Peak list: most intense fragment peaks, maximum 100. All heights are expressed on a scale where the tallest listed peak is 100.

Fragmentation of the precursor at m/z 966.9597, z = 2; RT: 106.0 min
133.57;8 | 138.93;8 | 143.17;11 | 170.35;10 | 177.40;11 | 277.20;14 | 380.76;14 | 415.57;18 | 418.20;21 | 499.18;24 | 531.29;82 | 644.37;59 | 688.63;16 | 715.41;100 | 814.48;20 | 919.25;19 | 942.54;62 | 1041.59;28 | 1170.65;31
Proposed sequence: QNDTGSC[+57.0215]EVQVALLNER 99%
PTMs: carbamidomethylation on C7
Chemical formula: C77H129N25O31S
Error: +2.1 ppm
Intensity explained: 77%
Bonds covered: 8 of 16
Protein match: Small ribosomal subunit protein uS15 (rpsO, A0AAD1DFC1)
Protein positions: 19-35
Ions assigned: y(3) (418.20); y(4) (531.29); y(5) (644.37); y(6) (715.41); y(7) (814.48); y(8) (942.54); y(9) (1041.59); y(10) (1170.65); b(5)-NH3 (499.18)

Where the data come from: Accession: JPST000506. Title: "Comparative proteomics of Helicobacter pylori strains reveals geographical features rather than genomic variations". Cleavage enzyme: trypsin.